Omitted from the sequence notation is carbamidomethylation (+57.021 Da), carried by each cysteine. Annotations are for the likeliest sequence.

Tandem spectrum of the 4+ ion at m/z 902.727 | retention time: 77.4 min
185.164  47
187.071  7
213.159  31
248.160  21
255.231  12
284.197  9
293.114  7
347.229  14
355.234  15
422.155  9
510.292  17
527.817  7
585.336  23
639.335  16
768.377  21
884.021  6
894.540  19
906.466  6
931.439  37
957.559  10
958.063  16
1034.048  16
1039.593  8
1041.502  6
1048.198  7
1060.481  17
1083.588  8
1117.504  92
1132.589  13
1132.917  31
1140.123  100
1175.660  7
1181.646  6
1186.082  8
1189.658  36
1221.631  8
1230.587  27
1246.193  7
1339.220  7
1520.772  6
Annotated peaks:
y2+: 248.16
y3+: 347.23
y4+: 510.29
y5+: 639.34
y6+: 768.38
y7+: 931.44
y8+: 1060.48
y9+: 1117.50
y10+: 1230.59
y31+++: 1132.59
b2+: 213.16
b3+: 284.20
b4+: 355.23
b11++: 527.82
b18++: 884.02
b19++: 957.56
b22++: 1140.12
b23++: 1189.66
b24++: 1246.19
b26++: 1339.22
a2+: 185.16
int. GE: 187.07
int. EY: 293.11
int. EYE: 422.16
b19++ 13C: 958.06
y31+++ 13C: 1132.92
Possible peptides:
- IVAALTAQASKLALTSRAFYSDVLGEYEEYVTK [0.99]
Modifications: none | Elemental formula: C164H259N39O52 | Intensity explained: 82% | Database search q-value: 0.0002 | Taxon: Drosophila melanogaster | Observed mass: 3606.879 Da | Stretches of unproven order: I1-V2, L5-K11, L12-A18, Y20-D22, T32-K33

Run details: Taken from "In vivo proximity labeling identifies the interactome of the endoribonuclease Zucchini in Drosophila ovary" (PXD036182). Taxonomy: Drosophila melanogaster. TurboID proximity labeling in Drosophila ovaries was used to map the proximal proteome of the piRNA biogenesis endoribonuclease Zucchini (Zuc). Biotinylated peptides from ovaries expressing Zuc-TurboID were compared with a control TurboID construct, here a nuclear export signal (NES) TurboID. The sample: material: ovary; extract: streptavidin-enriched biotinylated peptides. Enzyme used for proteolysis: trypsin. The fragmentation method was HCD, and the measurements were made on Orbitrap Eclipse.